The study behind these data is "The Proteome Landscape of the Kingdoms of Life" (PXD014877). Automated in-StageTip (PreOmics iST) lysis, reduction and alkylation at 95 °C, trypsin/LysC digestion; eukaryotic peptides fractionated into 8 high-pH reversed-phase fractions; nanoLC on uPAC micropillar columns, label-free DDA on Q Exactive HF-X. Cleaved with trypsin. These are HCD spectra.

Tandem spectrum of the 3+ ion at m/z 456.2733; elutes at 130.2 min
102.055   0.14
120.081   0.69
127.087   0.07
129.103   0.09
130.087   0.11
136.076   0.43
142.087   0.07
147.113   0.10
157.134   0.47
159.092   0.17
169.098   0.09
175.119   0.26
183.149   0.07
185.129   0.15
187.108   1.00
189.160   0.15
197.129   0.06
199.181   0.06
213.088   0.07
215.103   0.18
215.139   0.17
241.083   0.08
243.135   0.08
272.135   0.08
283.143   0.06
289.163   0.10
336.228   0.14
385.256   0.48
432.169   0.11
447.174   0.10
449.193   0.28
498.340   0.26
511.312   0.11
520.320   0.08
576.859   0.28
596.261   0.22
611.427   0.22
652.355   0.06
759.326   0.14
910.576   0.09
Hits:
1) DVLENK[Carbamidomethyl]LLPLR (more likely than not)
Observed mass: 1365.798 Da
Annotated peaks: y1 at 175.119, y3 at 385.256, y4 at 498.340, y5 at 611.427, y7 at 910.576, y8 2+ at 520.320, y9 2+ at 576.859, b2 at 215.103, y8-H2O 2+ at 511.312, a2 at 187.108, imm. E at 102.055